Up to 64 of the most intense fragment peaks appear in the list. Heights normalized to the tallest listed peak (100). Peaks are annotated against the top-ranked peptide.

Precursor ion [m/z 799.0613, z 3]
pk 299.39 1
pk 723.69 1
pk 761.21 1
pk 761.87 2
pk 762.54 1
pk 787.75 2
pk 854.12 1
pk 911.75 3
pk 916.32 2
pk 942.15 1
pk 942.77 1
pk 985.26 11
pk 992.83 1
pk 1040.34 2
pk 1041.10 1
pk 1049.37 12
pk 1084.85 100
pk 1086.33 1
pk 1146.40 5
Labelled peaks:
- 911.75: y15(2+)
- 985.26: y16(2+) +F
- 1049.37: y17(2+) +Q
- 1084.85: y18(2+) +A
Leading candidate: NIAQFDALGEDKFYQMLYTK [90%]
Elemental formula: C110H163N25O33S
Precursor mass error: +2.3 ppm
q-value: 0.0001

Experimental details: The study covers Bathymodiolus thermophilus and Bathymodiolus azoricus. Sample details: material: gill tissue. Proteolysis: trypsin. Low-resolution MS/MS; allow 0.5 m/z on fragment masses.